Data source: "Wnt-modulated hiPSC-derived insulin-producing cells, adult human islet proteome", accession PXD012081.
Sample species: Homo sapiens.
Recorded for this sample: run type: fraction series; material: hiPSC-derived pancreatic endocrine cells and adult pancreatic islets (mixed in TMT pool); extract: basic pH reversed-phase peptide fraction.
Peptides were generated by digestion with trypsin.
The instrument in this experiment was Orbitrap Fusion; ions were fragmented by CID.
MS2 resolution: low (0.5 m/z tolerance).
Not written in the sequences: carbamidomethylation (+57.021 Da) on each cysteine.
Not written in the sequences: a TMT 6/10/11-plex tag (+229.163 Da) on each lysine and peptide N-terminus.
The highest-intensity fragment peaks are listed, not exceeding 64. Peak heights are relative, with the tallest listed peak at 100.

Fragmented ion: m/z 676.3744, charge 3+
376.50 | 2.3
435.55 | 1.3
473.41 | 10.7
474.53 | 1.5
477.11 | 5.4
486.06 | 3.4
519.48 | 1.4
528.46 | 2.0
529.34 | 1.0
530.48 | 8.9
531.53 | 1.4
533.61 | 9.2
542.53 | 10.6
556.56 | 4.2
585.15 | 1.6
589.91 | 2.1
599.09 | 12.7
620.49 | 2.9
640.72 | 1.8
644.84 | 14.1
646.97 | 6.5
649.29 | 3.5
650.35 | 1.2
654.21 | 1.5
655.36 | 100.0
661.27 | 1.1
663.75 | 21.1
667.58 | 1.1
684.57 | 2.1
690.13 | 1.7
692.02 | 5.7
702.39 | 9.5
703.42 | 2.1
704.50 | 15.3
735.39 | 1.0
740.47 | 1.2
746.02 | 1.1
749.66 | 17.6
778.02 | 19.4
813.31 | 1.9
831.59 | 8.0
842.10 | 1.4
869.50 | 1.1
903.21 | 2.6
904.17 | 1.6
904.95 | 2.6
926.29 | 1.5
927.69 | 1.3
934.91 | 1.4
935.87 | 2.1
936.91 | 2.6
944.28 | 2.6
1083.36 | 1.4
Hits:
1. IHCTQTLLEGDGPK - very strong, 99%
Modified residues: only the fixed ones
Formula: C82[13C]8H149N21[15N]2O27S
Calculated monoisotopic mass: 2026.0923 Da
Precursor error: +4.5 ppm
Matched intensity: 43%
Bonds covered: 8 of 13
From protein: Cellular retinoic acid-binding protein 1 (CRABP1, P29762)
Position in protein: 94-107
Measured neutral mass: 2026.101 Da
Residues whose order the peaks leave open: I1-T6
Fragment annotation: b9^2 at 663.75; b12^2 at 778.02; b11^2 at 749.66; b8^2 at 599.09; y2 at 473.41; b7^2 at 542.53; y5 at 702.39; b7-H2O^2 at 533.61; y3 at 530.48; y6 at 831.59; b10^2 at 692.02; b6^2 at 486.06; y1 at 376.50; y5-H2O at 684.57; b8-H2O^2 at 589.91; y5+i at 703.42; y2+i at 474.53; y3+i at 531.53